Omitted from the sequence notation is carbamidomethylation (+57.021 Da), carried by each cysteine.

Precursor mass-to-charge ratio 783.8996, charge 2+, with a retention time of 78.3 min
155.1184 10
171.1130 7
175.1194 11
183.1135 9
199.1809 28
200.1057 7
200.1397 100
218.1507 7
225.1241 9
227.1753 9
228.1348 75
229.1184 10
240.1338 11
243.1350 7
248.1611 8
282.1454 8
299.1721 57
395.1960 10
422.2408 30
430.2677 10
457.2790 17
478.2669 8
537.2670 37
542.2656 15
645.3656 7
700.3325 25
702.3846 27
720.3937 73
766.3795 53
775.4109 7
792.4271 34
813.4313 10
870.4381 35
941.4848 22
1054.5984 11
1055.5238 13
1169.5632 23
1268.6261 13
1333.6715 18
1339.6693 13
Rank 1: NIAVNNAGLYN(deam)GFAK
ID confidence: 99%
Mods: deamidation on N11
Molecular formula: C70H107N19O22
Mass error: +0.5 ppm
Cleavages seen: 9 of 14
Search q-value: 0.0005
Precursor neutral mass: 1565.785 Da
Stretches of unproven order: N1-I2, N6-A7, G8-L9, G12-F13, A14-K15
Peak assignments: 171.1130 [internal AV], 200.1397 [a_2], 218.1507 [y_2], 228.1348 [b_2], 282.1454 [b_3-NH3], 299.1721 [b_3], 422.2408 [y_4], 537.2670 [y_5], 700.3325 [y_6], 870.4381 [y_8], 1055.5238 [y_10], 1169.5632 [y_11], 1268.6261 [y_12], 1339.6693 [y_13]

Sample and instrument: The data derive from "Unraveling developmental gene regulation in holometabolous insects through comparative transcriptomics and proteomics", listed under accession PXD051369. The origin of the sample is Bombyx mori. Conditions of this sample: material: whole animal; time: egg, freshly laid (white); stage: egg. The peptides come from proteins digested with trypsin. The peptide ions were fragmented by HCD; the mass spectrometer was Orbitrap Exploris 480.